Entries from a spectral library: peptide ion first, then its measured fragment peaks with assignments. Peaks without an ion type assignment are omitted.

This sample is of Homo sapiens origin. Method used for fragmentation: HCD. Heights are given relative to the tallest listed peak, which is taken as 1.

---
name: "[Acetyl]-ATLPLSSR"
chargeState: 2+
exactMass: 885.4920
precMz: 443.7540
mz: [773.45,672.41,559.32,542.30,541.31,462.27,434.75,349.18,336.71,328.19,310.18,300.19,280.16,215.14,215.10,211.14,197.13,197.09,187.14,187.11,183.15,175.12]
rel: [0.01,0.03,1.00,0.01,0.01,0.03,0.01,0.03,0.03,0.06,0.17,0.06,0.20,0.03,0.22,0.01,0.01,0.08,0.05,0.01,0.01,0.01]
assignment: ["y7","y6","y5","y5-NH3","y5-H2O","y4","prec-H2O^2+","y3","y6^2+","b3","b3-H2O","a3","y5^2+","internal TL","b2","internal LP","internal TL-H2O","b2-H2O","internal TL-CO","a2","internal LP-CO","y1"]
Conf.: firm

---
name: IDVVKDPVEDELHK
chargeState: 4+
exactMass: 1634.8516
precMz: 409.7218
mz: [1081.53,966.50,770.37,752.36,641.33,605.31,526.30,483.75,442.27,397.26,376.68,343.20,284.17,266.16,229.12,201.12,147.11,129.10,110.07]
rel: [0.30,0.42,0.87,0.36,0.51,0.29,0.20,0.29,0.19,0.23,0.24,0.35,0.39,0.22,0.43,0.50,0.29,1.00,0.42]
assignment: ["y9","y8","y6","y6-H2O","y5","y10^2+","y4","y8^2+","internal DVVK","y3","y6-H2O^2+","internal VKD","y2","y2-H2O","b2","a2","y1","y1-H2O","immonium H"]
Conf.: firm

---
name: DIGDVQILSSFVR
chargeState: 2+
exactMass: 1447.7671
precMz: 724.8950
mz: [1220.68,1203.66,949.55,821.50,708.41,595.33,508.29,500.24,401.17,272.13,229.12,228.14,201.12,175.12,120.08]
rel: [0.30,0.10,0.81,0.58,0.67,0.48,0.15,0.09,0.25,0.07,0.29,0.06,1.00,0.09,0.05]
assignment: ["y11","y11-NH3","y8","y7","y6","y5","y4","b5","b4","internal GDV","b2","internal VQ","a2","y1","immonium F"]
Conf.: firm

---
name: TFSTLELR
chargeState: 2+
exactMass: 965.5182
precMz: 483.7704
mz: [865.49,718.41,700.40,631.38,530.34,417.25,288.21,249.12,243.14,221.13,215.14,187.15,175.12,120.08]
rel: [0.04,1.00,0.03,0.13,0.10,0.07,0.15,0.17,0.03,0.92,0.04,0.05,0.12,0.25]
assignment: ["y7","y6","y6-H2O","y5","y4","y3","y2","b2","internal LE","a2","internal TL","internal TL-CO","y1","immonium F"]
Conf.: firm

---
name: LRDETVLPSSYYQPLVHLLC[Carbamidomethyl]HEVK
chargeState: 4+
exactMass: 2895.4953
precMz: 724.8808
mz: [1344.75,1035.53,987.50,987.00,943.49,898.48,827.46,799.47,785.40,714.38,690.68,686.38,672.87,672.31,615.31,597.30,292.13,272.12,254.11,246.18,211.14,185.09,167.08,157.10,147.11,136.08,129.10,110.07,101.07]
rel: [0.33,0.45,0.18,0.11,0.14,0.11,0.86,0.39,0.13,1.00,0.12,0.34,0.30,0.10,0.35,0.15,0.14,0.10,0.13,0.12,0.12,0.20,0.09,0.17,0.14,0.56,0.17,0.17,0.12]
assignment: ["y11","y8","y16^2+ isotope","y16^2+","y15^2+","y7","b7","a7","y6","b6","y17^3+","a6","y11^2+","y5","b5","b5-H2O","internal YQ","internal PSS","internal PSS-H2O","y2","internal LP","internal PS","internal PS-H2O","internal PS-CO","y1","immonium Y","y1-H2O","immonium H","immonium Q"]
Conf.: firm